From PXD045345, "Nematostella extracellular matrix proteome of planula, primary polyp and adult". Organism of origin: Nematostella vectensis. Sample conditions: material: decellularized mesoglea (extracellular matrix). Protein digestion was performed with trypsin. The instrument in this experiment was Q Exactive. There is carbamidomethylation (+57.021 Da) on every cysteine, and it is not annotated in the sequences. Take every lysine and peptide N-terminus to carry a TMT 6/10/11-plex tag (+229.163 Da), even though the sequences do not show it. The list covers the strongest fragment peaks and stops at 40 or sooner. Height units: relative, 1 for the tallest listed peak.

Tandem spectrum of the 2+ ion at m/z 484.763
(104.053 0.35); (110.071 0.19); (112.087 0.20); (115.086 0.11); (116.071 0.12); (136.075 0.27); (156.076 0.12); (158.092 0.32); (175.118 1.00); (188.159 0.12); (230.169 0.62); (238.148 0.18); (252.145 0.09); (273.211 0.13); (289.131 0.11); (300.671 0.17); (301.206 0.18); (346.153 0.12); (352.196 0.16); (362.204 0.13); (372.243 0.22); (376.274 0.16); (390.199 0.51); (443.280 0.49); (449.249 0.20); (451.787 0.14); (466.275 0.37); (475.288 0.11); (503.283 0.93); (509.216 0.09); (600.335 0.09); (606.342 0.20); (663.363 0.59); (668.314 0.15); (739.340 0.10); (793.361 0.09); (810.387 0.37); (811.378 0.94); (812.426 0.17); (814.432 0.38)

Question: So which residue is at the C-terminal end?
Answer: Arginine (R).

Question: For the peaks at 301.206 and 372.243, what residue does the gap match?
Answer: The spacing comes out at 71.037. That corresponds to alanine (A), residue mass 71.037.

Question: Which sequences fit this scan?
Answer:
1) AAAYGMR | 0.99

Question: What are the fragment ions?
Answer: 175.118 = y1; 668.314 = y6; 301.206 = b1; 372.243 = b2; 443.280 = b3; 606.342 = b4; 663.363 = b5; 158.092 = y1-17; 289.131 = y2-17; 346.153 = y3-17; 509.216 = y4-17; 273.211 = a1; 104.053 = immonium M; 112.087 = immonium R-17; 136.075 = immonium Y; 230.169 = whole tag

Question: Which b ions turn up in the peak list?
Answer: b1, b2, b3, b4 and b5.

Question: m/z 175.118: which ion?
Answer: At m/z 175.118 the ion is y1, which denotes the last residue (R), charge 1+.

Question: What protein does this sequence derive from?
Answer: Urease (NEMVEDRAFT_v1g98292, A7RYZ6), residues 186 to 192.

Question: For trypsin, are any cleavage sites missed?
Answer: No.